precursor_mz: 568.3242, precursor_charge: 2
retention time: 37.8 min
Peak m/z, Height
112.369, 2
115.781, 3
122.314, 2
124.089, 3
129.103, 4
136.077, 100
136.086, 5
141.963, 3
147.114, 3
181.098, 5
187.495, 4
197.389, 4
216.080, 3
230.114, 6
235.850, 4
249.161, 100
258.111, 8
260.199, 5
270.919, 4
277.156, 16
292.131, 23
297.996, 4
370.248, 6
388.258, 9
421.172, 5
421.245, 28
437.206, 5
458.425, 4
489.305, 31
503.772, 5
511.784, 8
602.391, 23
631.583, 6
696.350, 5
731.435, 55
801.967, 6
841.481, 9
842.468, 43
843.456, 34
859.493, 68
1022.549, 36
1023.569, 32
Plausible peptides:
1. IYQELTQLK - 0.99
Mods: none | Calculated monoisotopic mass: 1134.6285 Da | Backbone bonds with an ion: 8 of 8 | Observed mass: 1134.634 Da | Order not shown by the fragments: none
Annotated peaks: 129.103 y1-H2O, 136.077 immonium Y, 147.114 y1, 230.114 internal TQ, 249.161 a2, 258.111 internal QE, 260.199 y2, 277.156 b2, 292.131 internal YQ, 370.248 y3-H2O, 388.258 y3, 421.172 internal YQE, 421.245 y7-H2O++, 489.305 y4, 511.784 y8++, 602.391 y5, 731.435 y6, 841.481 y7-H2O, 842.468 y7-NH3, 859.493 y7, 1022.549 y8

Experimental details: Sample organism: Homo sapiens. Fragmentation by HCD.